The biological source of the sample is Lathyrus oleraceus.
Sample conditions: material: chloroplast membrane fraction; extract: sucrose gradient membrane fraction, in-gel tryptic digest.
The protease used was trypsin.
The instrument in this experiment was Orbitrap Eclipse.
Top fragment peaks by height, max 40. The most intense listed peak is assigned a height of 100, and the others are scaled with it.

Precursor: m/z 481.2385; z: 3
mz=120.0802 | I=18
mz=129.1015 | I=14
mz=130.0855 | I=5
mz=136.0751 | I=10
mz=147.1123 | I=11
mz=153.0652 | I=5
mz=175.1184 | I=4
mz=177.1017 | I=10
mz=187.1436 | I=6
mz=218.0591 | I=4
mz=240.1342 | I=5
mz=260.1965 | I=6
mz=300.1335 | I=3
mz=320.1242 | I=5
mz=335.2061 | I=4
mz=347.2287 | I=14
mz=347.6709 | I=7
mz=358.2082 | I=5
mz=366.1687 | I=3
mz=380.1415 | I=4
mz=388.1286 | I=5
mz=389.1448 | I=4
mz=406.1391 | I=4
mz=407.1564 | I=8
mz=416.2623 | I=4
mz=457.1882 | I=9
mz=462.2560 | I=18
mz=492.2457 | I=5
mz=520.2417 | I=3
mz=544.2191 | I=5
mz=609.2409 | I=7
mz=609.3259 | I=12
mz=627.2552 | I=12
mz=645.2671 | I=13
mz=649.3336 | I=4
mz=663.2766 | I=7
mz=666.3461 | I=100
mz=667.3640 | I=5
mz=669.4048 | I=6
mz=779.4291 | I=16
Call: EKC(+57.02)GSTLGFDSLK
Reliability: near certain
PTMs: carbamidomethylation on C3; Chemical formula: C61H100N16O22S; Theoretical neutral mass: 1440.6919 Da; Matched intensity: 70%; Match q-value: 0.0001; From protein: Uncharacterized protein (KIW84_057316, A0A9D5ANP0); Location: 341-353; Protein's organism: Pisum sativum; Measured neutral mass: 1440.694 Da
Matched peaks: 120.08 = imm(F), 129.10 = y(1)-H2O+, 130.09 = y(1)-NH3+, 147.11 = y(1)+, 218.06 = internal-C(+57.02)G, 240.13 = b(2)-H2O+, 260.20 = y(2)+, 320.12 = internal-GFD, 347.23 = y(3)+, 406.14 = internal-C(+57.02)GST, 407.16 = internal-GFDS, 457.19 = b(4)-H2O+, 462.26 = y(4)+, 544.22 = b(5)-H2O+, 609.33 = y(5)+, 645.27 = b(6)-H2O+, 663.28 = b(6)+, 666.35 = y(6)+, 779.43 = y(7)+